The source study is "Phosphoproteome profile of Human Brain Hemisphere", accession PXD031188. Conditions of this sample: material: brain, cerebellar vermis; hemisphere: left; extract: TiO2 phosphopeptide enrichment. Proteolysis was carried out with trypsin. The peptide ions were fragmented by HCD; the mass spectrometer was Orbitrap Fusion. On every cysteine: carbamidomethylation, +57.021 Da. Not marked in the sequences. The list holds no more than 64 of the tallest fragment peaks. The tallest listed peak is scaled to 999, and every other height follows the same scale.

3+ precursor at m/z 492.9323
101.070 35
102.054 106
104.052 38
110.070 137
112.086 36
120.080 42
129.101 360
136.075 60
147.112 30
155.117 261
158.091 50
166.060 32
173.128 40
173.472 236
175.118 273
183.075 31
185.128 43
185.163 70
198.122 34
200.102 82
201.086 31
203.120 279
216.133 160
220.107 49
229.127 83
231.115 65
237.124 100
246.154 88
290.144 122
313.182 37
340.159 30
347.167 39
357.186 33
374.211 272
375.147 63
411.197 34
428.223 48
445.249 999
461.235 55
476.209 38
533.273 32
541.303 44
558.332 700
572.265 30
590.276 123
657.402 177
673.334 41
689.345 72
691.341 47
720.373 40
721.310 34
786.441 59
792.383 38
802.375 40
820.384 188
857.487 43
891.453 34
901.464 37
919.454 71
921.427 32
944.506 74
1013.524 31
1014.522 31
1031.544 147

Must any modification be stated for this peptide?
No reportable modification.

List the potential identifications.
VMSKSSAEVIAQAR (prob. 0.99)

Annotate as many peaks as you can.
* 445.249 = y(4)
* 558.332 = y(5)
* 203.120 = a(2)
* 175.118 = y(1)
* 374.211 = y(3)
* 820.384 = b(8)
* 657.402 = y(6)
* 216.133 = int(SK)
* 1031.544 = y(10)
* 102.054 = imm E
* 246.154 = y(2)
* 229.127 = y(2)-NH3
* 200.102 = int(AQ)
* 944.506 = y(9)
* 919.454 = b(9)
* 231.115 = b(2)
* 375.147 = int(SSAE)
* 786.441 = y(7)
* 158.091 = y(1)-NH3
* 428.223 = y(4)-NH3
* 691.341 = b(7)
* 541.303 = y(5)-NH3
* 857.487 = y(8)
* 185.128 = int(IA)
* 673.334 = b(7)-H2O
* 802.375 = b(8)-H2O
* 104.052 = imm M
* 792.383 = a(8)
* 112.086 = imm R-NH3
* 101.070 = imm Q
* 198.122 = int(SK-H2O)
* 891.453 = a(9)
* 357.186 = y(3)-NH3
* 533.273 = b(5)
* 201.086 = int(AE)
* 1014.522 = b(10)-H2O
* 1013.524 = y(10)-H2O
* 183.075 = int(AE-H2O)

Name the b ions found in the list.
b2, b5, b7, b8 and b9.

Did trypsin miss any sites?
1, after K4.